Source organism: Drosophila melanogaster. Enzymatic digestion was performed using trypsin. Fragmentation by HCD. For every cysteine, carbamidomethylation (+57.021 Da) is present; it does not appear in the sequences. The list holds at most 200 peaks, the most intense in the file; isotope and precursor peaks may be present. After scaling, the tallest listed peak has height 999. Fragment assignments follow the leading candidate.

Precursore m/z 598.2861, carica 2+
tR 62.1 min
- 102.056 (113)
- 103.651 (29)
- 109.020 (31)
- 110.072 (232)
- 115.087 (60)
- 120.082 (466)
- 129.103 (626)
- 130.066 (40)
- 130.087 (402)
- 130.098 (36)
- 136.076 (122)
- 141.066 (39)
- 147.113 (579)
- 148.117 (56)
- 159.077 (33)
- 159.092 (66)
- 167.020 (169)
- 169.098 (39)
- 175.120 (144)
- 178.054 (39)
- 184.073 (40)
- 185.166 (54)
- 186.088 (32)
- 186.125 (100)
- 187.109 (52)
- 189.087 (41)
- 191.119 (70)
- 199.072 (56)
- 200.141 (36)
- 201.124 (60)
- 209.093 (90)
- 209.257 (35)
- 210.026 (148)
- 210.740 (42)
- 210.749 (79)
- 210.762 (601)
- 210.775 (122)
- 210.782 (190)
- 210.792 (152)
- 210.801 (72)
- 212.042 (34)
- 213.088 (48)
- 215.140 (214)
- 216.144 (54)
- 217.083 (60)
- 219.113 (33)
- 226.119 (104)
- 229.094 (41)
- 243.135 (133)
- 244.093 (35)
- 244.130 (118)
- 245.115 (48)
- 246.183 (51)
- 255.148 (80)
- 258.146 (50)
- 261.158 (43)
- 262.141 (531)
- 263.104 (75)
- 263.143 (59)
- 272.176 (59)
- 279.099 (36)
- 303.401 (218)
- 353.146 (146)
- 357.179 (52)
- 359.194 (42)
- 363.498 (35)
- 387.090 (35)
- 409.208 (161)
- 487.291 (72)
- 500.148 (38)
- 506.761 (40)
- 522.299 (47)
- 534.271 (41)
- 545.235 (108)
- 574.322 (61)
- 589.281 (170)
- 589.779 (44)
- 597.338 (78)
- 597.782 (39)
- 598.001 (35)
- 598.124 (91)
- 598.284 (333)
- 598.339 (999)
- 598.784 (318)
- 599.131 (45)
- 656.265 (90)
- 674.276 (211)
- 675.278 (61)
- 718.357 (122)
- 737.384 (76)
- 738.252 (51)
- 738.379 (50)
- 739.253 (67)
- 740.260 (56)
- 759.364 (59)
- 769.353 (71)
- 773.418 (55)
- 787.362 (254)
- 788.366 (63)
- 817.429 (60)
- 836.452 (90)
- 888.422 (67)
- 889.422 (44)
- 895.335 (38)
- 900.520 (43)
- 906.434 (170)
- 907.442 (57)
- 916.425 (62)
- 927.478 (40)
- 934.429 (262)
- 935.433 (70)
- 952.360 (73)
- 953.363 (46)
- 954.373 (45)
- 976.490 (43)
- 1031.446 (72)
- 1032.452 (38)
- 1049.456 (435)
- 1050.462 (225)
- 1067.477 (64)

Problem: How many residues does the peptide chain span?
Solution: Its length is 10 residues.

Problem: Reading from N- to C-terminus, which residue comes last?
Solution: Lysine, written K.

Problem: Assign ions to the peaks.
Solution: y1+ (147.113); y2+ (262.141); y3+ (409.208); y4+ (522.299); b2+ (217.083); b5+ (545.235); b6+ (674.276); b7+ (787.362); b8+ (934.429); b9+ (1049.456); y1-H2O+ (129.103); y1-NH3+ (130.087); y2-H2O+ (244.130); y2-NH3+ (245.115); b2-H2O+ (199.072); b6-H2O+ (656.265); b7-H2O+ (769.353); b8-H2O+ (916.425); b9-H2O+ (1031.446); a1+ (102.056); a2+ (189.087); a7+ (759.364); a8+ (906.434); precursor-H2O++ (589.281); precursor++ (598.284); Imm-F (120.082); y1+ iso1 (148.117); y2+ iso1 (263.143); precursor-H2O++ iso1 (589.779); precursor++ iso1 (598.784); b6+ iso1 (675.278); b7+ iso1 (788.366); a8+ iso1 (907.442); b8+ iso1 (935.433); b9-H2O+ iso1 (1032.452); b9+ iso1 (1050.462)

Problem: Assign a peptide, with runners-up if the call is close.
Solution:
* ESGRDELFDK (0.99)